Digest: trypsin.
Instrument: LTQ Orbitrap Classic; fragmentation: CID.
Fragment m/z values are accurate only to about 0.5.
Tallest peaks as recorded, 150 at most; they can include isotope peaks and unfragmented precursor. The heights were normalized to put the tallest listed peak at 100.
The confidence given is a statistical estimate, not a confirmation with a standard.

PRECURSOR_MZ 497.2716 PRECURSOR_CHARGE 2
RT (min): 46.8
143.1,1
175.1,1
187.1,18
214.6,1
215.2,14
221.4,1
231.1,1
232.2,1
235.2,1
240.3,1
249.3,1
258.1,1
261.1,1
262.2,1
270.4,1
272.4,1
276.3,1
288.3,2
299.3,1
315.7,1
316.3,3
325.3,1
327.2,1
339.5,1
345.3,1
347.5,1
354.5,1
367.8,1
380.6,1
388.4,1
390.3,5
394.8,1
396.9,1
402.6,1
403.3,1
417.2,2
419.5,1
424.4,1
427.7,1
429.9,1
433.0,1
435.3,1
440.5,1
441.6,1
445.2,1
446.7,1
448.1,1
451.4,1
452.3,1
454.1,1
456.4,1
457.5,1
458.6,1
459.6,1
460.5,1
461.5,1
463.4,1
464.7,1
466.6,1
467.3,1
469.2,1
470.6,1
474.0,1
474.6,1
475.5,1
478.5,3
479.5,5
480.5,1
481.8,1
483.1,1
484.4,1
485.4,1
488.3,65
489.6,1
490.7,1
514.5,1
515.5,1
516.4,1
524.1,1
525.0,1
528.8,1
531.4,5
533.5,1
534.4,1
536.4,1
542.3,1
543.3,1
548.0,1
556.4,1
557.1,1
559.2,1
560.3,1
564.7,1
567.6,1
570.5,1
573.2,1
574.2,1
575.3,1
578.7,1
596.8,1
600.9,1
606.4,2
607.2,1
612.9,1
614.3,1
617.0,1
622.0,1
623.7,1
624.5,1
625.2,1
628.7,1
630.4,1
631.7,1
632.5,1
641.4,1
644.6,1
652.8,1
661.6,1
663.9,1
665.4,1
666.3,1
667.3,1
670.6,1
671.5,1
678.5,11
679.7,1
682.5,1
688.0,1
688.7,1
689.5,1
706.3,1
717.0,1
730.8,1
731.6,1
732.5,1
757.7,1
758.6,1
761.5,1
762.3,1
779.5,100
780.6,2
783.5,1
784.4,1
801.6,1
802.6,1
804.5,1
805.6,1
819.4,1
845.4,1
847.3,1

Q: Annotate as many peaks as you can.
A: 187.1 -> a2, 215.2 -> b2, 316.3 -> b3, 390.3 -> y6^2, 488.3 -> parent-H2O^2, 531.4 -> y4, 678.5 -> y5, 779.5 -> y6, 780.6 -> y6 13C

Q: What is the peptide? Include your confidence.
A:
#1 TITFNELR, 99%

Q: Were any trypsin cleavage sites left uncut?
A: None were missed.

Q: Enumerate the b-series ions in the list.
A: b2 and b3.

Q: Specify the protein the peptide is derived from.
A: DNA-binding protein (BatF92_21130, A0A0P0F5E1), residues 3 to 10.

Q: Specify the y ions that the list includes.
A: y4, y5 and y6.